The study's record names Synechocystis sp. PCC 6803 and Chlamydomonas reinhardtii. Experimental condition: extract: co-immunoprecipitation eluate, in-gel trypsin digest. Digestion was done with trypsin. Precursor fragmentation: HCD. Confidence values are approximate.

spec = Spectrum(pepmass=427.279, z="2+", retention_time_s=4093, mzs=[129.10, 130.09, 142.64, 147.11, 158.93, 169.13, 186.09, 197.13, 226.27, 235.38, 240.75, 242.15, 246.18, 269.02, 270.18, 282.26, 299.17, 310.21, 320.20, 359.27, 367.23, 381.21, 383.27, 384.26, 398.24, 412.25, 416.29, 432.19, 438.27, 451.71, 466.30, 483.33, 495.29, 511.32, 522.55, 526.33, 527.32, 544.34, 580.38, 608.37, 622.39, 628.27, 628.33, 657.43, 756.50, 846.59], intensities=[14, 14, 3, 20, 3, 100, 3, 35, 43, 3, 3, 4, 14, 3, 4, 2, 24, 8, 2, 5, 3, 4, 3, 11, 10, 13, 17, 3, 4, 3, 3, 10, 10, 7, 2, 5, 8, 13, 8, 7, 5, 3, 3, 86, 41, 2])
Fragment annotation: y1-H2O = 129.10, y1-NH3 = 130.09, y1 = 147.11, a2 = 169.13, internal QG = 186.09, b2 = 197.13, internal LQ = 242.15, y2 = 246.18, internal GLV = 270.18, internal LQG = 299.17, b3 = 310.21, y3 = 359.27, internal VLQG = 398.24, internal LQGL = 412.25, y4 = 416.29, b4 = 438.27, b5 = 495.29, y5-NH3 = 527.32, y5 = 544.34, a6 = 580.38, b6 = 608.37, y6 = 657.43, y7 = 756.50
Peptide call: PVLQGLVK (confidence 0.99)
Modifications: none; Elemental formula: C40H72N10O10; Calculated mass: 852.5433 Da; Intensity explained: 78%; Cleavages seen: 7 of 7; Cleavage: one end was not made by the enzyme